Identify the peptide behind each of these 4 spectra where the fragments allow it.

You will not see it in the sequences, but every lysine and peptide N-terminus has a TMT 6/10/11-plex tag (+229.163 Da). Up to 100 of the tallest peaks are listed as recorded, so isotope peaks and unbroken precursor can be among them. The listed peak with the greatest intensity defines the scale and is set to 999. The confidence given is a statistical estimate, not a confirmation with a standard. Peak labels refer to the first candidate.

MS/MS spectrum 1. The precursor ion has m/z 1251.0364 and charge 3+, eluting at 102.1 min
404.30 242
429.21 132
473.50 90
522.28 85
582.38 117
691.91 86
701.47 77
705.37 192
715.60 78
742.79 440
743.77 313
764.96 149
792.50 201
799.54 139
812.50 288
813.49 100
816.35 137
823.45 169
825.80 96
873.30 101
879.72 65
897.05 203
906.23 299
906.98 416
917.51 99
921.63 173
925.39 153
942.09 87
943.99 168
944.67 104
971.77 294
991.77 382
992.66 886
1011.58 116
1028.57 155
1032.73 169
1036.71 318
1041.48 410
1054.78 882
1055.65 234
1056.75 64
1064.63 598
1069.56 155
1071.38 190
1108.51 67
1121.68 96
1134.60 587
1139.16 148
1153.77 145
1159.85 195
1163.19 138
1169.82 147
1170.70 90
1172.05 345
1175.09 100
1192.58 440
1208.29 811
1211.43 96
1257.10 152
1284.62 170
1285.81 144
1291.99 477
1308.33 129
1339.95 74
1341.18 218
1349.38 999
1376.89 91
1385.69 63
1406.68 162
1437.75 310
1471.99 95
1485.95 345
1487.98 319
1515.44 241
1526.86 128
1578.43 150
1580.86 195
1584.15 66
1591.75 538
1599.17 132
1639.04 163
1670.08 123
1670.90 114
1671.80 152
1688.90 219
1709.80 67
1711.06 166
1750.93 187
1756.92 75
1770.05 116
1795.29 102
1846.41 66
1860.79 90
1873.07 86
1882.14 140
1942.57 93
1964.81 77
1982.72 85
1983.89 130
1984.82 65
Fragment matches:
ion	m/z
y7	1054.78
y8 +D	1169.82
y9 +D	1284.62
y13	1670.08
y21++	1376.89
b9	1485.95
b12++ +ILV	906.23
b15++ +GDV	1041.48
b17++ +GQ	1134.60
b20++ +TVD	1291.99
b21++ +D	1349.38
b27++	1688.90
y4-H2O	705.37
b10-H2O	1580.86
b15-H2O++	1032.73
y7 13C	1055.65
y8 13C	1170.70
y9 13C	1285.81
y13 13C	1670.90
Candidate sequences: {"N(deam)IILEEGKEILVGDVGQTVDDPYATFVK": "35%", "NIILEEGKEILVGDVGQ(deam)TVDDPYATFVK": "15%", "NIILEEGKEILVGDVGQTVDDPYATFVK via the M+1 peak": "5%"}

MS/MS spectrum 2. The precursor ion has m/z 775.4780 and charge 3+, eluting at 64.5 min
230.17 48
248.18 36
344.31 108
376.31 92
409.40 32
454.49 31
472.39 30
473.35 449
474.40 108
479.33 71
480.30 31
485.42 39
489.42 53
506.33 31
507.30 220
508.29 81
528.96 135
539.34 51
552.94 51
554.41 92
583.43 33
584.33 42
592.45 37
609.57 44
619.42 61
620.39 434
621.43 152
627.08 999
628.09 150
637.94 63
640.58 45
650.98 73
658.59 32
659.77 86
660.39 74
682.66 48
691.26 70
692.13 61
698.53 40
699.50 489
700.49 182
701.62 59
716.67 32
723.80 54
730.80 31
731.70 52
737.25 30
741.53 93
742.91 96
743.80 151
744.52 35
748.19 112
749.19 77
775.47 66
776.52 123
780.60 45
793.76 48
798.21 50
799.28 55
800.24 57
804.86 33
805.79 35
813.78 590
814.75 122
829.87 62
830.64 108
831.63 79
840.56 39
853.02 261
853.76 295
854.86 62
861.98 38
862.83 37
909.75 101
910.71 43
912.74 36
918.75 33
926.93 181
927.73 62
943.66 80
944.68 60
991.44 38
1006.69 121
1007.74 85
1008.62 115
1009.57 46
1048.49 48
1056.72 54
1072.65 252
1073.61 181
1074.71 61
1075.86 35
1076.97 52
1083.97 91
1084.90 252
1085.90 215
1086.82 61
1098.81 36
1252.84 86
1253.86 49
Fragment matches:
ion	m/z
y1 +K	376.31
y2 +P	473.35
y4 +PE	699.50
y5 +K	1056.72
y5++	528.96
y7 +PV	1252.84
y7++	627.08
y9++ +LE	748.19
y12++ +LPL	909.75
b1 +N	344.31
b2 +Y	507.30
b3 +L	620.39
b5 +PL	830.64
b6 +L	943.66
b7 +E	1072.65
b10++ +PVK	813.78
b12++ +PE	926.93
a2	479.33
a3	592.45
y11++ or b11-H2O++	853.02
y2 13C	474.40
b2 13C	508.29
b3 13C	621.43
y4 13C	700.49
b6 13C	944.68
b7 13C	1073.61
y7 13C	1253.86
Candidate sequences: {"NYLPLLEPVKPEPK": "99%"}
Calculated monoisotopic mass: 2323.4124 Da
Intensity explained: 54%

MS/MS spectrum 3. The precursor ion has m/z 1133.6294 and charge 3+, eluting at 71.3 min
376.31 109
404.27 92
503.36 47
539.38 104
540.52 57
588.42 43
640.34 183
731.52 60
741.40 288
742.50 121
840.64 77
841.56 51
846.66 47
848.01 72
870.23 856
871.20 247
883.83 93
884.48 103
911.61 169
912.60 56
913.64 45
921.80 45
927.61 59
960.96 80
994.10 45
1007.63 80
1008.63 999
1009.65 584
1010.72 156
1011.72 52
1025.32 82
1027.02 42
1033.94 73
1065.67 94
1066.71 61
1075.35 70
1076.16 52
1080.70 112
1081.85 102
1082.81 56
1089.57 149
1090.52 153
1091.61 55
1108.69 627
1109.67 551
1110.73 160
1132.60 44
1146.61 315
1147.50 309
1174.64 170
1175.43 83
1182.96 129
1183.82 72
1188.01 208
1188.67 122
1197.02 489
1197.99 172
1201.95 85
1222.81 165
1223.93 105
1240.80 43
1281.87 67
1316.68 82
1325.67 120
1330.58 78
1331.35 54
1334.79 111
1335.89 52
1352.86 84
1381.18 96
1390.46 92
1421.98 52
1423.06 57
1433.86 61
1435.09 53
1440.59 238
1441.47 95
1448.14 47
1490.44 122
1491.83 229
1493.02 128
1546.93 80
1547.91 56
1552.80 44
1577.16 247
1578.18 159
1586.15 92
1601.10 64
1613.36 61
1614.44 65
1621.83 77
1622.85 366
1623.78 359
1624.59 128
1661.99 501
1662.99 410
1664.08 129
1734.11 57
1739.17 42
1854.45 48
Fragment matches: no assignments
Candidate sequences: no confident match

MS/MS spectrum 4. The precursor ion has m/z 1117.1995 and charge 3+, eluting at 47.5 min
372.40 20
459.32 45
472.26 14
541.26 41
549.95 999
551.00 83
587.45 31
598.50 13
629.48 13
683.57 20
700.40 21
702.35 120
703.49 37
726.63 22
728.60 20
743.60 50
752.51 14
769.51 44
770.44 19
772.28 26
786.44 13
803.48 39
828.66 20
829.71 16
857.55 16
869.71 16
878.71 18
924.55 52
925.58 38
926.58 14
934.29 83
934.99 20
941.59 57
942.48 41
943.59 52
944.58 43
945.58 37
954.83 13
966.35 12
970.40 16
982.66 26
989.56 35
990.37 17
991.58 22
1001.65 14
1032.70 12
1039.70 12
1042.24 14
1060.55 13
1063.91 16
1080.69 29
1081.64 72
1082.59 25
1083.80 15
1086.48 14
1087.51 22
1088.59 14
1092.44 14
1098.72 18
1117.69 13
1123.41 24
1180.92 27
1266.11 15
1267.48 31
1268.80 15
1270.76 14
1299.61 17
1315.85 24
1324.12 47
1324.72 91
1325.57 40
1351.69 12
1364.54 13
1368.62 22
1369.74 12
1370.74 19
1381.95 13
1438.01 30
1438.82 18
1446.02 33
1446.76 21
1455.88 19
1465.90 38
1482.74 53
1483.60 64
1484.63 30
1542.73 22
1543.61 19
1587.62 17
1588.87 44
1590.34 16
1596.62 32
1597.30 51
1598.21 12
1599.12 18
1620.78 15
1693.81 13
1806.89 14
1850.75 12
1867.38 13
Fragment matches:
ion	m/z
y4	743.60
y8++	549.95
y12++	728.60
y13 +S	1542.73
y16++ +PNL	934.29
y19++ +YTN	1123.41
y20++ +D	1180.92
y24++	1446.02
b2 +ND	459.32
b3 +Q	587.45
b4 +D	702.35
b5 +T	803.48
b6 +W	989.56
b8 +DY	1267.48
b9 +T	1368.62
b10 +N	1482.74
b13 +PNL	1806.89
y8-H2O	1080.69
y8-NH3	1081.64
b7-NH3	1087.51
b4 13C	703.49
b6 13C	990.37
y8-NH3 13C	1082.59
b7-NH3 13C	1088.59
b9 13C	1369.74
y13 13C	1543.61
Candidate sequences: {"NDQDTWDYTNPNLSGQGDPGSNPNKR via the M+1 peak": "55%", "NDQDTWDYTNPNLSGQ(deam)GDPGSNPNKR": "15%", "NDQDTWDYTN(deam)PNLSGQGDPGSNPNKR": "10%", "NDQDTWDYTNPN(deam)LSGQGDPGSNPNKR": "10%"}

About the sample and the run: Source organism: Homo sapiens. Experimental condition: extract: KDM4C chromatin immunoprecipitation (RIME). The sample was digested using trypsin. The instrument was LTQ Orbitrap Velos, and the fragmentation method was CID. Low-resolution MS/MS; allow 0.5 m/z on fragment masses.